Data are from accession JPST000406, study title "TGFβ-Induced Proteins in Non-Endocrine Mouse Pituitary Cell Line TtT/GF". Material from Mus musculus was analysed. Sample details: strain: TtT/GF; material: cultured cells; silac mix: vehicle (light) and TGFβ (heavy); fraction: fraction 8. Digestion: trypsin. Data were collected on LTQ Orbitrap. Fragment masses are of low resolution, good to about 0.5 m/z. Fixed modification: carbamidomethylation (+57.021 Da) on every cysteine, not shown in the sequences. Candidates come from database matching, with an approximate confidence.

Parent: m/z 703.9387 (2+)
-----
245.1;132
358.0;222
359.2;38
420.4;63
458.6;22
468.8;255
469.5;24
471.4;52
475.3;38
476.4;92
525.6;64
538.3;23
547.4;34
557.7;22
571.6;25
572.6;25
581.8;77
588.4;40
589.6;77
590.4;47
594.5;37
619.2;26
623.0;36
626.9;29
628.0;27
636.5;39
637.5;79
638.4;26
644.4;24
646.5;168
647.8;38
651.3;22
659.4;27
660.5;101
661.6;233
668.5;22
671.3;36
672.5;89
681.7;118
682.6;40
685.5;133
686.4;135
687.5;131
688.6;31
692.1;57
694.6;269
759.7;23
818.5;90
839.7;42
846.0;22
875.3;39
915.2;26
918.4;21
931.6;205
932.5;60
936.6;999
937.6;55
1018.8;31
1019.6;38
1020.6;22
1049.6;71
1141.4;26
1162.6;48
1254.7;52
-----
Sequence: DELLPHILPLLK(+6.02)
Confidence: 99%
Mods: a heavy SILAC label on K12; Chemical formula: C61[13C]6H113N15O17; Precursor mass error: -0.8 ppm; Explained intensity: 54%; Source protein: Transportin-1 (Tnpo1, Q8BFY9); Order taken from the database: H6-I7, P9-L11
Matched peaks:
- 245.1: b2
- 358.0: b3
- 359.2: b3 M+1
- 420.4: y7^2
- 468.8: y8^2
- 471.4: b4
- 476.4: y4
- 525.6: y9^2
- 589.6: y5
- 646.5: y11^2
- 685.5: y6-17
- 818.5: b7
- 839.7: y7
- 931.6: b8
- 932.5: b8 M+1
- 936.6: y8
- 937.6: y8 M+1
- 1254.7: b11